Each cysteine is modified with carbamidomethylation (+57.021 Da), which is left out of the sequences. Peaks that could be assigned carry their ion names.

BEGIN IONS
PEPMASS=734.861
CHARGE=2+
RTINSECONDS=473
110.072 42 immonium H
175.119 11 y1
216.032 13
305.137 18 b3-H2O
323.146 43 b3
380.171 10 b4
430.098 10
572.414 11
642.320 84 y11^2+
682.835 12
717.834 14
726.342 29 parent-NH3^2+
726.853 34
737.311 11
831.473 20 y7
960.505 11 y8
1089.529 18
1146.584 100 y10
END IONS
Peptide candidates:
1. NAHGEEKENLTAR (99%)
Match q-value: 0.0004 | Protein: Inter-alpha-trypsin inhibitor heavy chain H3 (ITIH3, Q06033) | Position in protein: 572-584 | Precursor neutral mass: 1467.707 Da | Residues the ladder does not order: N1-A2, K7-A12

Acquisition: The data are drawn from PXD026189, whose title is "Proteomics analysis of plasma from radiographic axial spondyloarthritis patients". The sample material stems from Homo sapiens. The sample: material: depleted plasma; time: baseline; treatment: none (pre-treatment); clinical group: axial spondyloarthritis, responder. The proteins were cleaved with trypsin. Source instrument: Q Exactive HF.